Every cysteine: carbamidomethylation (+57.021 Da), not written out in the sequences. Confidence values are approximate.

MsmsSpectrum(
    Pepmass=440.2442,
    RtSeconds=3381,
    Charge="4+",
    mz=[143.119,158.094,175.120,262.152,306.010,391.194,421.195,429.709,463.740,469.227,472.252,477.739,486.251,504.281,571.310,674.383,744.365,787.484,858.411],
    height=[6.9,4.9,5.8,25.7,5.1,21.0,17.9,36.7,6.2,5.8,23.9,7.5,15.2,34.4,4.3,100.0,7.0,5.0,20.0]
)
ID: RKGDTGENLIGLLESR
Confidence in the match: 99%
Competing matches: none
PTMs: none
Calculated mass: 1756.9432 Da
Precursor error: +2.6 ppm
Cleavages seen: 9 of 15
Order taken from the database: R1-E7
Marked peaks: 158.094 -> y1-NH3 | 175.120 -> y1 | 262.152 -> y2 | 391.194 -> y3 | 421.195 -> b8-NH3++ | 429.709 -> b8++ | 477.739 -> b9-NH3++ | 486.251 -> b9++ | 504.281 -> y4 | 571.310 -> b11++ | 674.383 -> y6 | 744.365 -> b7 | 858.411 -> b8

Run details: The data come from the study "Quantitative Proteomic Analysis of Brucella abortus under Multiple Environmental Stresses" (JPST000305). Sample organism: Brucella abortus. The sample: strain: 104-M; material: cells. Enzyme: trypsin. Measured on Q Exactive.